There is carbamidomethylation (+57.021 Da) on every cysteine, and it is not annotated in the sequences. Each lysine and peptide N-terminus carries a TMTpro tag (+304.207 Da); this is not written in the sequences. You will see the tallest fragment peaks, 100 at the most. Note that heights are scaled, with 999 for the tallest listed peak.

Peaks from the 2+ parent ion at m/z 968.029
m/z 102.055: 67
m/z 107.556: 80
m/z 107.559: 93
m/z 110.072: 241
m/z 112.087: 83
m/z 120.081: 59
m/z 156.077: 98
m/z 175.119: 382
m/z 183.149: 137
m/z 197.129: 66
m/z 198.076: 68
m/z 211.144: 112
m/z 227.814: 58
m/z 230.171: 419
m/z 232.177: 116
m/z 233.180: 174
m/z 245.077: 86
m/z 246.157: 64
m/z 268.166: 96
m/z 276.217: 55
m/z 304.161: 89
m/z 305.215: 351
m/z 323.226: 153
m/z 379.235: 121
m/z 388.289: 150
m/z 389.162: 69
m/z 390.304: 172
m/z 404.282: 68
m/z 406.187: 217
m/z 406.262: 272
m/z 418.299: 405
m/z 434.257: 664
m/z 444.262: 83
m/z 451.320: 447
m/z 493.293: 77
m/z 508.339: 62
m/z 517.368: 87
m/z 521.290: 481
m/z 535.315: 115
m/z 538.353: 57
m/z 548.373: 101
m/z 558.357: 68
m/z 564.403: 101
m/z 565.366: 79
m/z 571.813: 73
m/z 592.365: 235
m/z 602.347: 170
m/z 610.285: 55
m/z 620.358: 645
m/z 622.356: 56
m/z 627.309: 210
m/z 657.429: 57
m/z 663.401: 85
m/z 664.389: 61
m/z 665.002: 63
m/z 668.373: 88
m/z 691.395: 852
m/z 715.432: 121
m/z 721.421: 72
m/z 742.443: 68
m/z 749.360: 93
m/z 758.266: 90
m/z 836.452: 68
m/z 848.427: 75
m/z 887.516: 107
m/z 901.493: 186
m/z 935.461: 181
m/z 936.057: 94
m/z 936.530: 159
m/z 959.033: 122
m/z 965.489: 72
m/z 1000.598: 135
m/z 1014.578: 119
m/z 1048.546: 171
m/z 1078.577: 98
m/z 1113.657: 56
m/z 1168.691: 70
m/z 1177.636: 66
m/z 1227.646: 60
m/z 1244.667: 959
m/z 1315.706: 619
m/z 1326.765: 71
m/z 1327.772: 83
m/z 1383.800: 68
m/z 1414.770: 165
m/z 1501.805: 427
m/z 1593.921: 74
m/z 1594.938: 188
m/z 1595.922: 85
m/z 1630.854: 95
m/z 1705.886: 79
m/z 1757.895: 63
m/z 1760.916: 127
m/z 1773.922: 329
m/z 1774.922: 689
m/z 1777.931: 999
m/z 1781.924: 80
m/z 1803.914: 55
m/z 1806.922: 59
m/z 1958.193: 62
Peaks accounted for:
- 102.055: immonium E
- 112.087: immonium R-NH3
- 175.119: y1
- 197.129: internal PV
- 246.157: y2
- 268.166: internal VAP
- 305.215: cleaved tag
- 389.162: y3-NH3
- 406.187: y3
- 406.262: a1
- 434.257: b1
- 493.293: a2
- 521.290: b2
- 592.365: a3
- 602.347: b3-H2O
- 620.358: b3
- 663.401: a4
- 691.395: b4
- 749.360: y6
- 848.427: y7
- 887.516: b6
- 935.461: y8
- 959.033: parent-H2O^2+
- 1000.598: b7
- 1048.546: y9
- 1168.691: b9-H2O
- 1227.646: y11-NH3
- 1244.667: y11
- 1315.706: y12
- 1414.770: y13
- 1501.805: y14
Peptide call: ESVAPVLSVLTECAR
How sure: 0.99
Elemental formula: C77[13C]7H144N20[15N]2O27S; Calculated mass: 1934.0468 Da; Share of listed intensity explained: 46%; Bonds covered: 11 of 14; Taxon: Homo sapiens

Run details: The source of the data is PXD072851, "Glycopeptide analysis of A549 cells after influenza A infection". Conditions of this sample: organism: Homo sapiens; influenza A virus; strain: A549; material: cells; fraction: F13. Protein digestion was performed with trypsin. The spectra were recorded with HCD fragmentation.